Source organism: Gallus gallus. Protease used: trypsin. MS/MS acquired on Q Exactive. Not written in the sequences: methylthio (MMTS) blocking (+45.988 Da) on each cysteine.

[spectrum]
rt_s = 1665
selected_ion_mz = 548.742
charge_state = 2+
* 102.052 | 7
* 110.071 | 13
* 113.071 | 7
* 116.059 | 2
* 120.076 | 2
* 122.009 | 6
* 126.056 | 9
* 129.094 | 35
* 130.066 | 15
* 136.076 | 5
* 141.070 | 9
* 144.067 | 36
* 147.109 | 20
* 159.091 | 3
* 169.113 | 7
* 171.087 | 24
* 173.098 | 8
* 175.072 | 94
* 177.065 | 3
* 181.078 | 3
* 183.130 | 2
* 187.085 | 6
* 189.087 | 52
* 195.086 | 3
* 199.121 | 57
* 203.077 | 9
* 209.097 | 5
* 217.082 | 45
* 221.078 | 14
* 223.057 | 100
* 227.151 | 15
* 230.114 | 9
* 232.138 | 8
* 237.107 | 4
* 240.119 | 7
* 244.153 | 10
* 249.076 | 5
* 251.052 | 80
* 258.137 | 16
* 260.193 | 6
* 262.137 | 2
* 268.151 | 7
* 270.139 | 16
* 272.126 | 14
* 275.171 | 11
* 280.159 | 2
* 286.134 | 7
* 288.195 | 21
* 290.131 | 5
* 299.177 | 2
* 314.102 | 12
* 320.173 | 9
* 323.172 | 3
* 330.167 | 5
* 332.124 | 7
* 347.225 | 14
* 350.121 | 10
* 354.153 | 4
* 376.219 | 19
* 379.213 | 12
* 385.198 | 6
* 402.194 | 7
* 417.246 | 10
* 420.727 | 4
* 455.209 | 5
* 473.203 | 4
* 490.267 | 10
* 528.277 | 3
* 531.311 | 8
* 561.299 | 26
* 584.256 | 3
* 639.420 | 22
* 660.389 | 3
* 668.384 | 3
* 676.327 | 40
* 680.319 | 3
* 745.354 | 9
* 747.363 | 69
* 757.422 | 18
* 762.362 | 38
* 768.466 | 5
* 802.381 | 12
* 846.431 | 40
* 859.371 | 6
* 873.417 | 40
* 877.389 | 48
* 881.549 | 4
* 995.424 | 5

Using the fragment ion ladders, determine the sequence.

Precursor neutral mass is 1095.469 Da (m/z 548.742, charge state 2+).

We read the y series from the C-terminus, starting from water plus a proton (19.018):
y2 275.171: +256.153 = a gap (could be K + Q, in either order)
y3 376.219: +101.048 = T
y4 490.267: +114.048 = N
y5 561.299: +71.032 = A
y6 676.327: +115.028 = D
y7 747.363: +71.036 = A
y8 846.431: +99.068 = V
y9 995.424: +148.993 = C(+45.99)
From the final y ion to the whole peptide (MH+): 101.05 = T

Stepping through the b ions from the N-terminus, beginning from a proton (1.007):
b2 251.052: +250.045 = a gap (could be C(+45.99) + T, in either order)
b3 350.121: +99.069 = V

Result: TCVADANT<gap 256.153>, incomplete where a mass is shown.

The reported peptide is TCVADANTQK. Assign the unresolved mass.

256.153: QK, 256.154 by calculation
The whole peptide comes to 1095.469 Da, against 1095.469 measured.

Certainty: 0.99
Annotated peaks:
275.171 y2
376.219 y3
490.267 y4
561.299 y5
676.327 y6
747.363 y7
846.431 y8
995.424 y9
251.052 b2
350.121 b3
223.057 a2